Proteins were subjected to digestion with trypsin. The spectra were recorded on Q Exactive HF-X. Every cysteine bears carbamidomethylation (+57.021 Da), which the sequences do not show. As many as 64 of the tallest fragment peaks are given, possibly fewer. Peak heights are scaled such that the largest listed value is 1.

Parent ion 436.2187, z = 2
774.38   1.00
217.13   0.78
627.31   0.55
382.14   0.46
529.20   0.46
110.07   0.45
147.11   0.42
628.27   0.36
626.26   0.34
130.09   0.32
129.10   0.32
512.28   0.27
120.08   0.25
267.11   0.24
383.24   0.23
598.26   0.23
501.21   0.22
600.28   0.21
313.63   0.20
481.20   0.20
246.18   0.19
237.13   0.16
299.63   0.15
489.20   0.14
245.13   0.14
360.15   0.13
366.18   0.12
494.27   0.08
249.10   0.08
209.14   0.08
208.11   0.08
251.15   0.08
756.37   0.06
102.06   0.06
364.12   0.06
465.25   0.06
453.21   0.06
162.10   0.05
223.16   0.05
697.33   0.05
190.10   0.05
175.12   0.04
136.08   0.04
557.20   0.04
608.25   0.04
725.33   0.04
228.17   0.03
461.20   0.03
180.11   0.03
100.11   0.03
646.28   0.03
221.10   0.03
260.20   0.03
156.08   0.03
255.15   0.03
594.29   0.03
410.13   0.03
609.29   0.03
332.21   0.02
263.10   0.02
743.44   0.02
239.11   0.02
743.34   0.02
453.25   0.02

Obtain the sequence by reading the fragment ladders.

Precursor (2+) at m/z 436.2187: neutral mass 870.423 Da.

y ions read from the C-terminal end; the starting point is water plus a proton (19.018):
y1 147.11: +128.09 = K
y2 246.18: +99.07 = V
y3 383.24: +137.06 = H
y4 512.28: +129.04 = E
y5 627.31: +115.03 = D
y6 774.38: +147.07 = F
Last y ion to whole peptide (MH+): 97.05 = P

b ions read from the N-terminal end; the starting point is a proton (1.007):
b2 245.13: +244.12 = a gap (could be F + P, or L/I + M, in either order)
b3 360.15: +115.02 = D
b4 489.20: +129.05 = E
b5 626.26: +137.06 = H
b6 725.33: +99.07 = V
Between the last b ion and the whole peptide (MH+ - H2O): 128.09 = K

Record: peptide PFDEHVK, matched; mass 870.424 Da, calculated.

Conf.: 0.99
Peaks accounted for:
y6 774.38
a2 217.13
y5 627.31
internal-DEH 382.14
internal-FDEH 529.20
imm. H 110.07
y1 147.11
b5 626.26
y1-NH3 130.09
y1-H2O 129.10
y4 512.28
imm. F 120.08
internal-EH 267.11
y3 383.24
a5 598.26
b5^2 313.63
internal-DEHV 481.20
y2 246.18
internal-HV 237.13
b4 489.20
b2 245.13
b3 360.15
internal-EHV 366.18
y4-H2O 494.27
internal-EH-H2O 249.10
internal-HV-CO 209.14
y6-H2O 756.37
imm. E 102.06
internal-DEH-H2O 364.12
a6 697.33
b5-H2O 608.25
b6 725.33
y2-H2O 228.17
a4 461.20
y5-H2O 609.29
internal-FD 263.10
internal-EH-CO 239.11